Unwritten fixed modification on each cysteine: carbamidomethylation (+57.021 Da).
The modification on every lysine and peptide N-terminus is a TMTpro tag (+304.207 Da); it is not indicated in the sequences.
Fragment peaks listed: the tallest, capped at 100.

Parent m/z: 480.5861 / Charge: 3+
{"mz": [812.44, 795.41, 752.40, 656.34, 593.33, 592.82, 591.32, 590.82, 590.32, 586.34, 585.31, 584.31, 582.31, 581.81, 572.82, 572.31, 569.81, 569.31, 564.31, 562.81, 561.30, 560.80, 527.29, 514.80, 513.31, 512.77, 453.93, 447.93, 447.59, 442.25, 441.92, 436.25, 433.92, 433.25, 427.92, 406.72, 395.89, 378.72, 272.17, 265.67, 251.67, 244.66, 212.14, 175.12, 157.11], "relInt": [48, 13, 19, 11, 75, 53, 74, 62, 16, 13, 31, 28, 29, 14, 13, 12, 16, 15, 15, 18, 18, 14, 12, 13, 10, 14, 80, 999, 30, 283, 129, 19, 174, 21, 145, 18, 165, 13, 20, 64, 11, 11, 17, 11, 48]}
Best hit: S(ph)RPETGRPR
Confidence in the match: 0.65
Neutral mass: 1438.736 Da
Interpreted peaks:
157.11 → y1-H2O
175.12 → y1
265.67 → b2-H3PO4^2
272.17 → y2
378.72 → b4-H3PO4^2
406.72 → y7^2
447.93 → p-H3PO4^3
569.31 → y5-NH3
586.34 → y5
795.41 → y7-NH3
812.44 → y7

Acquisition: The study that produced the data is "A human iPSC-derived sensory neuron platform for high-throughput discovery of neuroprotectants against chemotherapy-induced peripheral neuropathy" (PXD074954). The sample under study is from Homo sapiens. Sample conditions: run type: fraction series; extract: Fe-NTA phosphopeptide enrichment; fraction: 7. Cleavage enzyme: trypsin. Which instrument and fragmentation? Orbitrap Ascend and HCD.